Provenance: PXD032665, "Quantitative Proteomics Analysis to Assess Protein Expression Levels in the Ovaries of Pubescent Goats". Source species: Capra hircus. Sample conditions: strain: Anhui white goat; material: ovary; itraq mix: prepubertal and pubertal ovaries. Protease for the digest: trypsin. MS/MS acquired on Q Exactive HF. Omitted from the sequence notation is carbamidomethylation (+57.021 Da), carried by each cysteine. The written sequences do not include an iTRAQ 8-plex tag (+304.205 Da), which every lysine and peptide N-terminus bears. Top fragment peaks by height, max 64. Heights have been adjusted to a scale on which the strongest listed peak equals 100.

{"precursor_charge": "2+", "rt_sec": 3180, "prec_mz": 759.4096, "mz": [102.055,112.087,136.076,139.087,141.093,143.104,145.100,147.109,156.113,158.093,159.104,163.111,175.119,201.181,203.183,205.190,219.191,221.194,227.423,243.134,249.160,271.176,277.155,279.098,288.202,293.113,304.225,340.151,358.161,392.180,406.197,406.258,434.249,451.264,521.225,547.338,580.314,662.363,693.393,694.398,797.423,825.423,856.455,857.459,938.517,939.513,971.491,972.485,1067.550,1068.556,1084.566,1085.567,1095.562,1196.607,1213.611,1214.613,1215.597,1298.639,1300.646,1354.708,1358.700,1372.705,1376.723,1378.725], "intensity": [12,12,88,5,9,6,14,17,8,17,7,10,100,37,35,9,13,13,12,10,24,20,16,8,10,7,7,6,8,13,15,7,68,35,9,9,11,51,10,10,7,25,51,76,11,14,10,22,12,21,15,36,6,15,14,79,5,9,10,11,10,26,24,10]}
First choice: ELDYLEYLR
Posterior probability: 99%
Not ruled out: -
Modifications: only the fixed ones
Monoisotopic mass: 1516.8080 Da
Explained intensity: 52%
Bonds covered: 8 of 8
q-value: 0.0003
Order not fixed by the main ion series: none
Assigned peaks:
immonium E: 102.055
immonium R-NH3: 112.087
immonium Y: 136.076
y1-NH3: 158.093
y1: 175.119
int. LE: 243.134
int. YL-CO: 249.160
y2-NH3: 271.176
int. YL: 277.155
int. DY: 279.098
y2: 288.202
int. EY: 293.113
int. LDY: 392.180
int. YLE: 406.197
a1: 406.258
b1: 434.249
y3: 451.264
int. DYLE: 521.225
b2: 547.338
y4: 580.314
b3: 662.363
y5: 693.393
b4: 825.423
y6: 856.455
b5: 938.517
y7: 971.491
b6: 1067.550
y8: 1084.566